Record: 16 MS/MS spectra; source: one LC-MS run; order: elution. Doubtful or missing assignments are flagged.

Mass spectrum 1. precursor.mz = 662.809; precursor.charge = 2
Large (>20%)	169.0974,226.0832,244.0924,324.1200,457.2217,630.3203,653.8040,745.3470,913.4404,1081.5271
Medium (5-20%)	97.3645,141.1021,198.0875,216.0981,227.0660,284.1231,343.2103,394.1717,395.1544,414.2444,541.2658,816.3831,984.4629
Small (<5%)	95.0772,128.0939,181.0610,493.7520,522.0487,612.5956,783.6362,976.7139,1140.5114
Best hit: QDPAPADSEAPAR
Chance of being right: 99%
Assignments: internal-PA-28 141.1021; internal-PA 169.0974; a2 216.0981; b2-18 226.0832; b2-17 227.0660; b2 244.0924; internal-DPA 284.1231; b3-17 324.1200; y3 343.2103; b4-18 394.1717; b4-17 395.1544; y4 414.2444; y9^2+ 457.2217; y11^2+ 541.2658; y6 630.3203; precursor-18^2+ 653.8040; y7 745.3470; y8 816.3831; y9 913.4404; y11 1081.5271

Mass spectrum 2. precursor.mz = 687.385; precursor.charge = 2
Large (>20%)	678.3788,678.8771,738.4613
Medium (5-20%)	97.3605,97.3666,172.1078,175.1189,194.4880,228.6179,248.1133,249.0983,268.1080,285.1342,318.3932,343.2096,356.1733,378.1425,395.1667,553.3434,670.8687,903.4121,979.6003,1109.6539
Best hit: QHELQGKPLPAR
Chance of being right: 90%
Assignments: y1 175.1189; b2-18 248.1133; b2-17 249.0983; y3 343.2096; b3-17 378.1425; b3 395.1667; y5 553.3434; precursor-18^2+ 678.3788; precursor-17^2+ 678.8771; y7 738.4613; y9 979.6003

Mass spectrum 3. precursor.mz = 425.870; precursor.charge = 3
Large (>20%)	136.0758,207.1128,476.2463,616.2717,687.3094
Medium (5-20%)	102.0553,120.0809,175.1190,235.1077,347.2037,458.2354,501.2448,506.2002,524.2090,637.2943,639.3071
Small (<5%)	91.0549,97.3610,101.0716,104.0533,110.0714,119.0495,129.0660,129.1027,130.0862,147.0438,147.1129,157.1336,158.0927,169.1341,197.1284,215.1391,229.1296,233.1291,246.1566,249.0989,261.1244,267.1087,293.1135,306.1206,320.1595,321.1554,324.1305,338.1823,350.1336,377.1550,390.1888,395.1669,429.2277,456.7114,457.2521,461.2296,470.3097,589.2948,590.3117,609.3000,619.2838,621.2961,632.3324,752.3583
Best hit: EHGAELYETAR
Chance of being right: 99%
Assignments: internal-GA-28 101.0716; a1 102.0553; imm H 110.0714; internal-GA 129.0660; imm Y 136.0758; y1-17 158.0927; y1 175.1190; y2-17 229.1296; y2 246.1566; b2-18 249.0989; b2 267.1087; internal-YE 293.1135; b3-18 306.1206; y5^2+ 320.1595; b3 324.1305; y3 347.2037; b4-18 377.1550; b4 395.1669; y4-18 458.2354; y4 476.2463; b5-18 506.2002; b5 524.2090; a6 609.3000; b6-18 619.2838; y5-18 621.2961; b6 637.2943; y5 639.3071

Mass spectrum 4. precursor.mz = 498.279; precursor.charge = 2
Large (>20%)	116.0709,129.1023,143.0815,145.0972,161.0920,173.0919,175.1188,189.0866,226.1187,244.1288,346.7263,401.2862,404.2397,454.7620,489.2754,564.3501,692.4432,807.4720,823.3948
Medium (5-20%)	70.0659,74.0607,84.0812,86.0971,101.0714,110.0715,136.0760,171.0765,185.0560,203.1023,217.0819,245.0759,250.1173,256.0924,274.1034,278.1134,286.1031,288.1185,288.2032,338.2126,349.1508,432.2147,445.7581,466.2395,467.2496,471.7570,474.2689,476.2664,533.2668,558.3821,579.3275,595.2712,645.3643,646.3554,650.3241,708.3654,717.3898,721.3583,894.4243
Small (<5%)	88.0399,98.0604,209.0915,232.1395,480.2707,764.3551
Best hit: STDKYILR
Chance of being right: 99%
Assignments: imm T 74.0607; imm K-17 84.0812; imm L/I 86.0971; imm D 88.0399; imm Y 136.0760; a2 161.0920; b2-18 171.0765; y1 175.1188; b2 189.0866; internal-TD 217.0819; internal-DK 244.1288; b3-18 286.1031; y2 288.2032; y5-17^2+ 338.2126; y5^2+ 346.7263; y3 401.2862; y6^2+ 404.2397; y7-18^2+ 445.7581; y7^2+ 454.7620; precursor-18^2+ 489.2754; y4 564.3501; b5 595.2712; y5 692.4432; y6 807.4720
Further peaks fit a co-eluting peptide: TADELAYGR, 2+, precursor 498.24. Ions: b2 173.0919; y2 232.1395; b3 288.1185; y4 466.2395; y5 579.3275; y6 708.3654; y7 823.3948

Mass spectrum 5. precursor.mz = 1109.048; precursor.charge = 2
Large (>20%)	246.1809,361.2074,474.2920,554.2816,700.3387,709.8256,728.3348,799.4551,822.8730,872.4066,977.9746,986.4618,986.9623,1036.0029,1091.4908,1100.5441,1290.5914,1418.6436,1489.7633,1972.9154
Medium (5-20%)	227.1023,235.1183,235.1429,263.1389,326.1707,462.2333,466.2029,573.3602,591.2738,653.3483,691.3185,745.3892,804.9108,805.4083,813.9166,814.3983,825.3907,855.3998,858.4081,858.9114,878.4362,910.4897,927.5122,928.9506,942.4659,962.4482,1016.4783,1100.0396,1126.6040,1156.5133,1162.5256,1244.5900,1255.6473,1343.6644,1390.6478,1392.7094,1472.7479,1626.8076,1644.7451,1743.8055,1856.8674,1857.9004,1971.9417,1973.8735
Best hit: VYAGAEHPHEAQQPEVLDVK
Chance of being right: 99%
Assignments: internal-PE 227.1023; internal-HP 235.1183; a2 235.1429; y2 246.1809; b2 263.1389; internal-PEV 326.1707; y3 361.2074; b5 462.2333; internal-HEAQ 466.2029; y4 474.2920; internal-PEVLD 554.2816; y5 573.3602; b6 591.2738; internal-PEVLDV 653.3483; internal-PHEAQQ 691.3185; a7 700.3387; b13^2+ 709.8256; b7 728.3348; y13^2+ 745.3892; y7 799.4551; y14-18^2+ 804.9108; y14-17^2+ 805.4083; y14^2+ 813.9166; b15^2+ 822.8730; b8 825.3907; b16^2+ 872.4066; y15^2+ 878.4362; y8-17 910.4897; y8 927.5122; b17^2+ 928.9506; y17^2+ 942.4659; b9 962.4482; y18^2+ 977.9746; b18^2+ 986.4618; b18^2+ iso1 986.9623; b19^2+ 1036.0029; b10 1091.4908; precursor-18^2+ 1100.0396; precursor-17^2+ 1100.5441; y10 1126.6040; b11 1162.5256; y11 1255.6473; b12 1290.5914; a13 1390.6478; y12 1392.7094; b13 1418.6436; y13-17 1472.7479; y13 1489.7633; y14 1626.8076; b15 1644.7451; b16 1743.8055

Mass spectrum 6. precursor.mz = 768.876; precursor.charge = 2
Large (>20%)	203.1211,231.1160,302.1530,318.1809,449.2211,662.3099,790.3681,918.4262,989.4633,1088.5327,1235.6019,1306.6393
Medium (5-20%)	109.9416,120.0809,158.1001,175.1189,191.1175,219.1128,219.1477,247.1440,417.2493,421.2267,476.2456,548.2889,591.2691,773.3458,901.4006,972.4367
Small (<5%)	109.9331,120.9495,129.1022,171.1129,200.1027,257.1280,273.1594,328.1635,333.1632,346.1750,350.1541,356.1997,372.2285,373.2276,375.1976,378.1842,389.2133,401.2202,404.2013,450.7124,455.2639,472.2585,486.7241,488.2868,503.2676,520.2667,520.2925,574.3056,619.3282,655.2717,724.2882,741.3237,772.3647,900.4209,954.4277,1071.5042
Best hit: MVAFVAQQADTAER
Chance of being right: 99%
Assignments: imm F 120.0809; internal-VA 171.1129; y1 175.1189; internal-AF-28 191.1175; internal-AQ 200.1027; a2 203.1211; internal-AF 219.1128; internal-FV-28 219.1477; b2 231.1160; internal-FV 247.1440; b3 302.1530; internal-VAF 318.1809; internal-AQQ 328.1635; y3 375.1976; internal-VAFV 417.2493; a4 421.2267; b4 449.2211; y8-18^2+ 450.7124; y4 476.2456; y9-17^2+ 486.7241; a5 520.2925; b5 548.2889; y5 591.2691; b6 619.3282; y6 662.3099; y7-18 772.3647; y7-17 773.3458; y7 790.3681; y8-18 900.4209; y8-17 901.4006; y8 918.4262; y9-17 972.4367; y9 989.4633; y10-17 1071.5042; y10 1088.5327; y11 1235.6019; y12 1306.6393

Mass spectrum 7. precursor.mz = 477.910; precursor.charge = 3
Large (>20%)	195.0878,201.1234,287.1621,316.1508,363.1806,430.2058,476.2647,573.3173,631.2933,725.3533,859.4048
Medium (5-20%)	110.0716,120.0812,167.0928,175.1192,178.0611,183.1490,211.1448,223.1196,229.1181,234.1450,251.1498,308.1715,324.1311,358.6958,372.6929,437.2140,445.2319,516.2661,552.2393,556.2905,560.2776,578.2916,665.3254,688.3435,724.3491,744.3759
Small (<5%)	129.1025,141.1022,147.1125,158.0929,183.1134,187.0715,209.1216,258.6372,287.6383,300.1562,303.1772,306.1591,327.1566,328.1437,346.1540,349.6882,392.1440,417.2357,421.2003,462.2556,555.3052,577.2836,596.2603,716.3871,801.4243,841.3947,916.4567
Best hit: GHLHADLDPLGMR
Chance of being right: 99%
Assignments: imm H 110.0716; y1-17 158.0929; a2 167.0928; y1 175.1192; internal-PL-28 183.1490; internal-AD 187.0715; b2 195.0878; internal-DL-28 201.1234; internal-PL 211.1448; b4^2+ 223.1196; internal-DL 229.1181; internal-HL 251.1498; b5^2+ 258.6372; y5^2+ 287.1621; internal-ADL 300.1562; y2 306.1591; b3 308.1715; b6^2+ 316.1508; internal-HAD 324.1311; y3-17 346.1540; y3 363.1806; b7^2+ 372.6929; a4 417.2357; b8-18^2+ 421.2003; b8^2+ 430.2058; internal-LHAD 437.2140; b4 445.2319; y4 476.2647; b5 516.2661; y5-17 556.2905; y5 573.3173; b6 631.2933; y6 688.3435; a7 716.3871; b7 744.3759; y7 801.4243; b8-18 841.3947; b8 859.4048; y8 916.4567

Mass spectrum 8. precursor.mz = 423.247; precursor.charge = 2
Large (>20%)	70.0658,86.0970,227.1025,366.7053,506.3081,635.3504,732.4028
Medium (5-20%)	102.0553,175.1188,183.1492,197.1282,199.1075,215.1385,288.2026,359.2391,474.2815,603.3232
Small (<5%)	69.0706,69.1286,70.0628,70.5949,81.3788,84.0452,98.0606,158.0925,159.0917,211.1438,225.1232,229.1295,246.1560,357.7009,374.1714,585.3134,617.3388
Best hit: IPEFLAR
Chance of being right: 70%
Not ruled out: IPEFIAR (30%)
Mass alone cannot separate the I and L versions.
Assignments (first sequence): imm P 70.0658; imm E-18 84.0452; imm L/I 86.0970; imm E 102.0553; y1-17 158.0925; y1 175.1188; a2 183.1492; internal-PE-28 199.1075; b2 211.1438; internal-PE 227.1025; y2-17 229.1295; y2 246.1560; y6-18^2+ 357.7009; y3 359.2391; y6^2+ 366.7053; internal-PEF 374.1714; y4 506.3081; y5-18 617.3388; y5 635.3504; y6 732.4028

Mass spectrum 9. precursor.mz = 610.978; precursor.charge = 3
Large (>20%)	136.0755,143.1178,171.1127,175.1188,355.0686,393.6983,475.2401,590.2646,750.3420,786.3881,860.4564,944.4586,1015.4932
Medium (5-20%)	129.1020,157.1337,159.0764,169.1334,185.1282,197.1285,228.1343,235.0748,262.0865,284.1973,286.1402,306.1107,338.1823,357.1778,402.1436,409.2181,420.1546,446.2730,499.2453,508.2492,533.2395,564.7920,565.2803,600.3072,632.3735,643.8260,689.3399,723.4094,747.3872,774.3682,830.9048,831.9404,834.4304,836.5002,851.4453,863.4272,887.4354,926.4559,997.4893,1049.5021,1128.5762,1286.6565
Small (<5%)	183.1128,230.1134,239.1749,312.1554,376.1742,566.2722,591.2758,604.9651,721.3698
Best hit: GLLNM(+15.99)SAIAGTPVDHYR
Chance of being right: 99%
Assignments: imm Y 136.0755; a2 143.1178; internal-AI-28 157.1337; internal-SA 159.0764; internal-PV-28 169.1334; b2 171.1127; y1 175.1188; internal-AI 185.1282; internal-PV 197.1285; internal-LN 228.1343; internal-AGT 230.1134; internal-M(+15.99)S 235.0748; internal-NM(+15.99) 262.0865; b3 284.1973; internal-M(+15.99)SA 306.1107; internal-PVD 312.1554; y2 338.1823; y6^2+ 393.6983; internal-NM(+15.99)SA 420.1546; y3 475.2401; y9-18^2+ 499.2453; y9^2+ 508.2492; y10^2+ 564.7920; y4 590.2646; y11^2+ 600.3072; y12^2+ 643.8260; y5 689.3399; y14^2+ 774.3682; y6 786.3881; y15^2+ 830.9048; y7 887.4354; y8-18 926.4559; y8 944.4586; y9-18 997.4893; y9 1015.4932; y10 1128.5762; y12 1286.6565
Further peaks fit a co-eluting peptide: GLDALPEDSFR, 2+, precursor 610.30. Ions: b3 286.1402; b4 357.1778; y3 409.2181; y6 750.3420; y7 863.4272

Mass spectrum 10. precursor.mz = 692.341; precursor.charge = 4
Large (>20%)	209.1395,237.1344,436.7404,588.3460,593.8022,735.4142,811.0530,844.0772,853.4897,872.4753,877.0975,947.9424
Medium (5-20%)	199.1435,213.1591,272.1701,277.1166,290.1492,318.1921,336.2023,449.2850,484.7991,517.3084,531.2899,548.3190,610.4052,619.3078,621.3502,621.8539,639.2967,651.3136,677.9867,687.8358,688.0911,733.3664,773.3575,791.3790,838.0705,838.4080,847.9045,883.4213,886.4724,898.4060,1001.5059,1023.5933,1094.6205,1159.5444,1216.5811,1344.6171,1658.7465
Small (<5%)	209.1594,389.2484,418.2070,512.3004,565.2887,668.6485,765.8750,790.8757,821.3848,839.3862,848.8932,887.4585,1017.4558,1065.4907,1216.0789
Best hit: HVVITSVDRDDLDDGGAEHFAQTIR
Chance of being right: 99%
Assignments: internal-VV 199.1435; a2 209.1395; internal-VI 213.1591; b2 237.1344; b3-18 318.1921; b3 336.2023; y3 389.2484; y7^2+ 436.7404; b4 449.2850; y4 517.3084; y10^2+ 565.2887; y5 588.3460; y11^2+ 593.8022; b11^2+ 619.3078; y17^3+ 639.2967; y12^2+ 651.3136; b19^3+ 677.9867; precursor-18^4+ 687.8358; precursor-17^4+ 688.0911; b13^2+ 733.3664; y6 735.4142; y21^3+ 773.3575; b14^2+ 790.8757; y22^3+ 811.0530; b16-17^2+ 839.3862; y23^3+ 844.0772; b16^2+ 847.9045; y7 872.4753; y24^3+ 877.0975; b17^2+ 883.4213; b18^2+ 947.9424; y8 1001.5059; y19^2+ 1065.4907; y21^2+ 1159.5444; y22^2+ 1216.0789; y22^2+ iso1 1216.5811

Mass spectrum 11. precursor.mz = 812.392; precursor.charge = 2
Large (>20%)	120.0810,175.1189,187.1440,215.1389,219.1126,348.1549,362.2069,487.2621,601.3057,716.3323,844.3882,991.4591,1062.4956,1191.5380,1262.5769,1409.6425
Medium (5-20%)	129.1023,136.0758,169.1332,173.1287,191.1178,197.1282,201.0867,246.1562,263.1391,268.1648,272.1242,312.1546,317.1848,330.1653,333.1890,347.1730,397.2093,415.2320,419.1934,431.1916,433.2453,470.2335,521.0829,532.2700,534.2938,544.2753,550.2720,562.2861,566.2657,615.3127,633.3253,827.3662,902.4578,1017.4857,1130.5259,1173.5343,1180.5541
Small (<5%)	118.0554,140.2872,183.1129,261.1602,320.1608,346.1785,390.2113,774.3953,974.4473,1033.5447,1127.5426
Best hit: TLFAEAFQDNPGSAR
Chance of being right: 99%
Assignments: imm F 120.0810; y1 175.1189; a2 187.1440; internal-FA-28 191.1178; b2-18 197.1282; internal-AE 201.0867; b2 215.1389; internal-FA 219.1126; y2 246.1562; internal-LF 261.1602; internal-AEA 272.1242; y3 333.1890; internal-AFQ 347.1730; internal-FAE 348.1549; b3 362.2069; y4 390.2113; b4-18 415.2320; internal-FAEA 419.1934; b4 433.2453; y5-17 470.2335; y5 487.2621; a5 534.2938; b5-18 544.2753; b5 562.2861; y6 601.3057; b6-18 615.3127; b6 633.3253; y7 716.3323; y8-17 827.3662; y8 844.3882; y9 991.4591; y10 1062.4956; y11-18 1173.5343; y11 1191.5380; y12 1262.5769; y13 1409.6425
Further peaks fit a co-eluting peptide: ISEIYDGALEIEDR, 2+, precursor 811.90. Ions: b3 330.1653; y4 532.2700; y6 774.3953; y8 902.4578; y9 1017.4857; y10 1180.5541

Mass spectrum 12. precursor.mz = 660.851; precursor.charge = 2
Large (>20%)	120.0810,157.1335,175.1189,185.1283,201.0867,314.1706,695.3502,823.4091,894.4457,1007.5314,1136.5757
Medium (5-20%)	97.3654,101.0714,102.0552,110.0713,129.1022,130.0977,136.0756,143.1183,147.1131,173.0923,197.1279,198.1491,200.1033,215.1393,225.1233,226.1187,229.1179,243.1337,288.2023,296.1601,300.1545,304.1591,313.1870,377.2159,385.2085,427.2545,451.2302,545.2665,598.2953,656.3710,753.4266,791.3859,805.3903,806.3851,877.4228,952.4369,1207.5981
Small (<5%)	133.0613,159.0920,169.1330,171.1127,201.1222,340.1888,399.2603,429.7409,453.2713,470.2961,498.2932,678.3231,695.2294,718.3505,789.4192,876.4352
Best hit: LAELAQPFFER
Chance of being right: 99%
Assignments: imm Q 101.0714; imm E 102.0552; imm F 120.0810; a2 157.1335; internal-AE-28 173.0923; y1 175.1189; b2 185.1283; internal-AQ 200.1033; internal-AE 201.0867; internal-EL-28 215.1393; internal-EL-18 225.1233; internal-QP 226.1187; internal-EL 243.1337; b3-18 296.1601; y2 304.1591; internal-LAQ 313.1870; b3 314.1706; internal-AELA 385.2085; a4 399.2603; b4 427.2545; y3 451.2302; a5 470.2961; b5 498.2932; y4 598.2953; y5-17 678.3231; y5 695.3502; y6-17 806.3851; y6 823.4091; y7-18 876.4352; y7-17 877.4228; y7 894.4457; y8 1007.5314; y9 1136.5757

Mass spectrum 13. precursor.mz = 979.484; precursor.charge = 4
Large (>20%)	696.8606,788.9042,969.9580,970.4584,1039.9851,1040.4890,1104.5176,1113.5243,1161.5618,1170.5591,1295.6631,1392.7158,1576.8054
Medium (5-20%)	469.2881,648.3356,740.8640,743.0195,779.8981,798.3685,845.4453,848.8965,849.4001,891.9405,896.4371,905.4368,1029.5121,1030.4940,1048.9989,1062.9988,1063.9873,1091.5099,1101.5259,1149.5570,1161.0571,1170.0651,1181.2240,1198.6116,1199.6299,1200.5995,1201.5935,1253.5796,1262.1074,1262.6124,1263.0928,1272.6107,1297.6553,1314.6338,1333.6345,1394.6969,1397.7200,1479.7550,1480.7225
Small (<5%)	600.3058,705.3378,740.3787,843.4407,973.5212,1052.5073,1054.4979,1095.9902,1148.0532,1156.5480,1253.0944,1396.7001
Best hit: RVNVPNYWNEHADTLEWTLPSPPPEHTFETLPK
Chance of being right: 99%
Assignments: b4 469.2881; y11^2+ 648.3356; y12^2+ 696.8606; b11^2+ 705.3378; y13^2+ 740.3787; b12^2+ 740.8640; y14-18^2+ 779.8981; y14^2+ 788.9042; b13^2+ 798.3685; b7 843.4407; y15^2+ 845.4453; b14^2+ 848.8965; b14^2+ iso1 849.4001; b15-18^2+ 896.4371; b15^2+ 905.4368; b16^2+ 969.9580; b16^2+ iso1 970.4584; b17^2+ 1062.9988; b18-18^2+ 1104.5176; b18^2+ 1113.5243; y29^3+ 1149.5570; b19-18^2+ 1161.0571; b19-17^2+ 1161.5618; b19^2+ 1170.0651; b19^2+ iso1 1170.5591; y10 1198.6116; b21-18^2+ 1253.0944; b21^2+ 1262.1074; b21^2+ iso1 1262.6124; b10 1272.6107; y11 1295.6631; y12 1392.7158; y13 1479.7550; y14 1576.8054

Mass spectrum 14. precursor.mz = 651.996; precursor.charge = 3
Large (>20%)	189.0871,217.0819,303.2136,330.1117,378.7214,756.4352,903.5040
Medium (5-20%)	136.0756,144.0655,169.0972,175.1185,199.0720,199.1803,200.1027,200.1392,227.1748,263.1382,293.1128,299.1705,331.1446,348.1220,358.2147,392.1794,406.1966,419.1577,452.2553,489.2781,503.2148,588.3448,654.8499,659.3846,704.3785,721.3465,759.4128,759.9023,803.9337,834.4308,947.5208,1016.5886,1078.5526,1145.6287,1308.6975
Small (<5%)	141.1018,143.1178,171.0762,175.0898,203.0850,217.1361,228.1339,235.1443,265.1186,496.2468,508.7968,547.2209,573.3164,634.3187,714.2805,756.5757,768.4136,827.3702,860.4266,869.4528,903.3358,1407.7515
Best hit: DTMAQVYELFPAVADKR
Chance of being right: 99%
Assignments: imm Y 136.0756; internal-PA-28 141.1018; internal-PA 169.0972; internal-MA-28 175.0898; y1 175.1185; a2 189.0871; b2-18 199.0720; internal-AQ 200.1027; internal-QV-28 200.1392; internal-MA 203.0850; b2 217.0819; internal-QV 228.1339; internal-VY-28 235.1443; internal-VY 263.1382; internal-YE-28 265.1186; internal-YE 293.1128; internal-AQV 299.1705; y2 303.2136; b3-18 330.1117; internal-MAQ 331.1446; b3 348.1220; y7^2+ 378.7214; internal-VYE 392.1794; internal-YEL 406.1966; b4 419.1577; y8^2+ 452.2553; y4 489.2781; y9^2+ 508.7968; b5 547.2209; y10^2+ 573.3164; y5 588.3448; y11^2+ 654.8499; y6 659.3846; y12^2+ 704.3785; y7 756.4352; y13-18^2+ 759.4128; y13-17^2+ 759.9023; y13^2+ 768.4136; y14^2+ 803.9337; y15^2+ 869.4528; y8 903.5040; y9 1016.5886; y10 1145.6287; y11 1308.6975; y12 1407.7515
Further peaks fit a co-eluting peptide: LLMILSLSDGSR, 2+, precursor 652.87. Ions: b2 227.1748; b3 358.2147; y6 634.3187; y7 721.3465; y8 834.4308; y9 947.5208; y10 1078.5526

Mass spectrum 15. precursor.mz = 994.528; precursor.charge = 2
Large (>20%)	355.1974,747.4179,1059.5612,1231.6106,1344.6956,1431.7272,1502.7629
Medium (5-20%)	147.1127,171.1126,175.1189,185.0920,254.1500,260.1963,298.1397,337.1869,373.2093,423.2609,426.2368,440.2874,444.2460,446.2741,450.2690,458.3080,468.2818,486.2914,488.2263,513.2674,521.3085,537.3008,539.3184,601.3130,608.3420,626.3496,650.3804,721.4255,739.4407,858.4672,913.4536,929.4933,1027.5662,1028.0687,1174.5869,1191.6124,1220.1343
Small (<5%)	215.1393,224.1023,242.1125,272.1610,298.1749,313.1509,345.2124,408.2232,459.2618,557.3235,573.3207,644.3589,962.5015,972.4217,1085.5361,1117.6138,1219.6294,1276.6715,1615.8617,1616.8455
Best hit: LGTTIASLGDPSQPGFWIK
Chance of being right: 99%
Assignments: y1 147.1127; b2 171.1126; internal-PS 185.0920; internal-TI 215.1393; b3-18 254.1500; y2 260.1963; b3 272.1610; internal-PSQ 313.1509; a4 345.2124; b4-18 355.1974; b4 373.2093; y3 446.2741; b5-18 468.2818; b5 486.2914; internal-PGFW 488.2263; b6-18 539.3184; b6 557.3235; internal-PGFWI 601.3130; b7-18 626.3496; b7 644.3589; b8-18 739.4407; y6 747.4179; b10 929.4933; y8 962.5015; y9 1059.5612; y10 1174.5869; y11 1231.6106; y12 1344.6956; y13 1431.7272; y14 1502.7629

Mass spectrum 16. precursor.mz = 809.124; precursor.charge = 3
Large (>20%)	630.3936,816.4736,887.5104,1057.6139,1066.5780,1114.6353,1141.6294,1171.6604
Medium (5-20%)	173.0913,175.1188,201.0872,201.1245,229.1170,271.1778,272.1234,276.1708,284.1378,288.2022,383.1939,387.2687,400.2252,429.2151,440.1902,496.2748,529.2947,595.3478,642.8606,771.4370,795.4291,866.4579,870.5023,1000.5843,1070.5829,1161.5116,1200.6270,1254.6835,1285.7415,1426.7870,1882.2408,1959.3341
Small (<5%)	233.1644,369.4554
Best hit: FKPGDLLVAEAIGGGLAWGSVVLR
Chance of being right: 99%
Assignments: internal-AE-28 173.0913; y1 175.1188; internal-AE 201.0872; internal-DL-28 201.1245; internal-DL 229.1170; y2-17 271.1778; internal-AEA 272.1234; b2 276.1708; y2 288.2022; internal-PGDL 383.1939; y3 387.2687; y7-17^2+ 400.2252; internal-PGDLL 496.2748; internal-PGDLLV 595.3478; y6 630.3936; b7 771.4370; y7 816.4736; b8 870.5023; y8 887.5104; y9 1000.5843; y10 1057.6139; b10 1070.5829; y11 1114.6353; b11 1141.6294; y12 1171.6604

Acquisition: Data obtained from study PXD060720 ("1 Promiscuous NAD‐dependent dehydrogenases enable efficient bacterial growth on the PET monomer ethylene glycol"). Sample from Paracoccus denitrificans SD1. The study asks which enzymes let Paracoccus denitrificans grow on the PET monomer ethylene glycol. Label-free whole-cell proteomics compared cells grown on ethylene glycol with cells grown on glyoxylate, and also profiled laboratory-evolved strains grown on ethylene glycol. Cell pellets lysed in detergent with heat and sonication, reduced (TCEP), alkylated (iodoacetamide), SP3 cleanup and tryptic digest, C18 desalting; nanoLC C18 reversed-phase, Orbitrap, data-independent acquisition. Proteins were subjected to digestion with trypsin. Acquisition: HCD on Orbitrap Exploris 480.